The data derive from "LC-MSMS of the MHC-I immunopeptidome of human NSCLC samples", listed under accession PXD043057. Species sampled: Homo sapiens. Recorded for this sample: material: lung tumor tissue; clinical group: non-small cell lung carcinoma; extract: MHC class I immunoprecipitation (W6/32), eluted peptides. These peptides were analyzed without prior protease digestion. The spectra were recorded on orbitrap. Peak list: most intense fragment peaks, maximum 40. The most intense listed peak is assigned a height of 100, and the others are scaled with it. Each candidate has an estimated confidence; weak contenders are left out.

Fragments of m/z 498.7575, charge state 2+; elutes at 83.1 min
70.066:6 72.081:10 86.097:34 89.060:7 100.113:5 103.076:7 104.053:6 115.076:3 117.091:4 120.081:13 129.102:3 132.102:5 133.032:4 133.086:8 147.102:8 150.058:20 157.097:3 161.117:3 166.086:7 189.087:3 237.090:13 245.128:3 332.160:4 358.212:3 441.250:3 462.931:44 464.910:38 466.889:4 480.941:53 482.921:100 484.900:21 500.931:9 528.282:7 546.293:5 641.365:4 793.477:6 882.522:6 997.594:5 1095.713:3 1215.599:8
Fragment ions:
| m/z | ion |
|---|---|
| 86.10 | L/I immonium |
| 150.06 | y_1 |
| 120.08 | F immonium |
| 237.09 | y_2 |
| 528.28 | b_5-H2O |
| 104.05 | M immonium |
| 70.07 | P immonium |
| 546.29 | b_5 |
| 332.16 | b_3 |
| 641.37 | b_6-H2O |
| 157.10 | a_2 |
| 358.21 | internal PFL |
Peptide call: SPFLTITSM, 99%
Modifications: none | Elemental formula: C45H73N9O14S | Precursor mass error: +0.7 ppm | Explained intensity: 24% | Bond coverage: 4 of 8 | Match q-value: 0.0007 | Species: Homo sapiens | Neutral mass: 995.500 Da | Residues the ladder does not order: S1-F3, L4-T5, I6-T7